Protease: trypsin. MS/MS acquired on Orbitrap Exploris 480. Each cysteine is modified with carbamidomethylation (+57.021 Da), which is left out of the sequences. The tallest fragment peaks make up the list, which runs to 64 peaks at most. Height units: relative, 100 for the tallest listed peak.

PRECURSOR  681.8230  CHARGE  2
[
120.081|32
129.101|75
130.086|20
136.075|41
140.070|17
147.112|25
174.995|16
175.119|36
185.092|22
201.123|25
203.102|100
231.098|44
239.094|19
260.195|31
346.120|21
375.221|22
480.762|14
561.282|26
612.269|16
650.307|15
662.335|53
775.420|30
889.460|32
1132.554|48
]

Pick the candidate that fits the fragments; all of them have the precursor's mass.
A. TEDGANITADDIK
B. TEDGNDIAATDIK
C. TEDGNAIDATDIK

TEDGANITADDIK, candidate A. How many b and y ions does each candidate match? 11 for A, 7 for B and 9 for C.

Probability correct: 99%
Fragment matches: 203.102 -> a2, 129.101 -> y1-H2O, 662.335 -> y6, 1132.554 -> y11, 231.098 -> b2, 889.460 -> y8, 260.195 -> y2, 775.420 -> y7, 561.282 -> y5, 147.112 -> y1, 375.221 -> y3, 346.120 -> b3, 130.086 -> y1-NH3, 480.762 -> y9²⁺